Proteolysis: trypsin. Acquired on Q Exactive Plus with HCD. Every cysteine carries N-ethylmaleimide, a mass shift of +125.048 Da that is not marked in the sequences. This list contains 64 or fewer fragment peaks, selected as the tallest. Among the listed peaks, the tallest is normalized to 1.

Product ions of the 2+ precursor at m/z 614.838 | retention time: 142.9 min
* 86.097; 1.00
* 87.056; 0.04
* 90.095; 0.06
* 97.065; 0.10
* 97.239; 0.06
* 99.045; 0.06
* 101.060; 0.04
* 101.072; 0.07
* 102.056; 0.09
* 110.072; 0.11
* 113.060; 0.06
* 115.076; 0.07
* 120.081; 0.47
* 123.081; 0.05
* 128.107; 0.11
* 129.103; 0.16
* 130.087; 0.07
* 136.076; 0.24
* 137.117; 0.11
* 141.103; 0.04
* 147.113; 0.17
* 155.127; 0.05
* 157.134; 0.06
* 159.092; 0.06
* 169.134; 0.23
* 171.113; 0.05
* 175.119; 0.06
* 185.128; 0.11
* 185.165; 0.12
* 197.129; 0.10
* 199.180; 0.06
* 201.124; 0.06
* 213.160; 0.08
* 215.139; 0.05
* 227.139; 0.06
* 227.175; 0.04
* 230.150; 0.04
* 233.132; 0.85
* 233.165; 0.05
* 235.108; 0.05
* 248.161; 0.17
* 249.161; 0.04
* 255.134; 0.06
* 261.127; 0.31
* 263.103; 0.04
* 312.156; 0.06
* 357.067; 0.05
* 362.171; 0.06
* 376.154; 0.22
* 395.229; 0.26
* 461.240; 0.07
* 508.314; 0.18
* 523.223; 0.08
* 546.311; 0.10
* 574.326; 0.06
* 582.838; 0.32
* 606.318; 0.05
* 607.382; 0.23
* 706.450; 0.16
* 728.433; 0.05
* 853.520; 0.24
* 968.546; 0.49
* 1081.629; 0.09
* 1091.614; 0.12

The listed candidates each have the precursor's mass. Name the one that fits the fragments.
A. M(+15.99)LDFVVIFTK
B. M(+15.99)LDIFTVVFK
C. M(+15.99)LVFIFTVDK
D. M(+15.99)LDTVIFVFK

Selected: A, M(+15.99)LDFVVIFTK. A count of matched b and y ions gives 12 for A, 6 for B, 4 for C and 6 for D.

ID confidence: 99%
Labelled peaks: 86.097 [Imm-L/I] | 120.081 [Imm-F] | 129.103 [y1-H2O] | 130.087 [y1-NH3] | 147.113 [y1] | 185.165 [internal VI-CO] | 197.129 [b2-CH4SO] | 213.160 [internal VI] | 230.150 [y2-H2O] | 233.132 [a2] | 235.108 [internal DF-CO] | 248.161 [y2] | 261.127 [b2] | 263.103 [internal DF] | 312.156 [b3-CH4SO] | 362.171 [internal DFV] | 376.154 [b3] | 395.229 [y3] | 461.240 [internal DFVV] | 508.314 [y4] | 523.223 [b4] | 582.838 [precursor-CH4SO++] | 606.318 [precursor-NH3++] | 607.382 [y5] | 706.450 [y6] | 853.520 [y7] | 968.546 [y8] | 1081.629 [y9]